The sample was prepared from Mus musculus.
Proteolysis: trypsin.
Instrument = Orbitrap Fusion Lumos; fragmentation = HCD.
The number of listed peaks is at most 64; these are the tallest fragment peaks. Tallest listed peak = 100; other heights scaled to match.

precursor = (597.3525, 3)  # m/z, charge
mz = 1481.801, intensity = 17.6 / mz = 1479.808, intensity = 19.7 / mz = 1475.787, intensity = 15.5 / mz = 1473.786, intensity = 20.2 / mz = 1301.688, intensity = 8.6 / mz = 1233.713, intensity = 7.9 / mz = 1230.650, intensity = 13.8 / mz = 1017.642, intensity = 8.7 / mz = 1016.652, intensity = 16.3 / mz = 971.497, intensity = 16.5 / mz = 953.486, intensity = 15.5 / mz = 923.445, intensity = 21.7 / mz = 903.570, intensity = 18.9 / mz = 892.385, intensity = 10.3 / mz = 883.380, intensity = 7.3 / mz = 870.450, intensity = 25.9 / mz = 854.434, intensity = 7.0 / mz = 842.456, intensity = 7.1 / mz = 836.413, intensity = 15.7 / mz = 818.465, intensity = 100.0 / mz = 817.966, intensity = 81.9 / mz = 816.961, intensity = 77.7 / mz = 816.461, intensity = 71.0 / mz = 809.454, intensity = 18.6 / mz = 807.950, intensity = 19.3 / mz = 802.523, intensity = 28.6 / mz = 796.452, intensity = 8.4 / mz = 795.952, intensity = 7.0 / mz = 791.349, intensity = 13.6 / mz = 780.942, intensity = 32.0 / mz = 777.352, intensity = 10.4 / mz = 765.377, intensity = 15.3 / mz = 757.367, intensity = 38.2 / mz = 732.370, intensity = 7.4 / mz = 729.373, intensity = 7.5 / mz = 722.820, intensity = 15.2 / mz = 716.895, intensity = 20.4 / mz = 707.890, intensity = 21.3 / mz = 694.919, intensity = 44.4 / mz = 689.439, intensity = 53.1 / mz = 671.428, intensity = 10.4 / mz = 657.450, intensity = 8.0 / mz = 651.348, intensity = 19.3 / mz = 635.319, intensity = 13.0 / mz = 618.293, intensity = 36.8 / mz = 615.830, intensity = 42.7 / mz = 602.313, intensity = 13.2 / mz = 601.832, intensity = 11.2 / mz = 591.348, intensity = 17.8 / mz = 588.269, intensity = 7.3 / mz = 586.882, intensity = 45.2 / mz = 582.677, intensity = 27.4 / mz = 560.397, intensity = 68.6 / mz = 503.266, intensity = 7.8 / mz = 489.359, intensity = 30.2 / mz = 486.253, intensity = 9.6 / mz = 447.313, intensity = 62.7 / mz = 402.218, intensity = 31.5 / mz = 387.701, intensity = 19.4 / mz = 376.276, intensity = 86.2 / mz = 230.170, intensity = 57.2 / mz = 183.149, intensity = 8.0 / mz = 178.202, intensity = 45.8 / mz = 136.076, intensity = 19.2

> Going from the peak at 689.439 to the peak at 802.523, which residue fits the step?
The separation is 113.084, consistent with leucine or isoleucine (L/I) at residue mass 113.084.

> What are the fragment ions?
376.276: y1 +K[TMT6plex]; 489.359: y2 +L; 560.397: y3 +A; 689.439: y4 +E; 802.523: y5 +L; 903.570: y6 +T; 1016.652: y7 +L; 586.882: y8^2 +R; 694.919: y10^2 +TD; 402.218: b2 +[TMT6plex]-GD; 503.266: b3 +T; 618.293: b4 +D; 387.701: b5^2 +R; 1230.650: b9; 615.830: b9^2; 1301.688: b10 +A; 651.348: b10^2; 707.890: b11^2 +L; 671.428: y4-H2O; 757.367: b5-NH3; 870.450: b6-NH3; 971.497: b7-NH3; 486.253: b7-NH3^2; 591.348: prec-H2O^3; 230.170: whole tag

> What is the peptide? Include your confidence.
* [TMT6plex]-GDTDRLTLEALK[TMT6plex] (99%)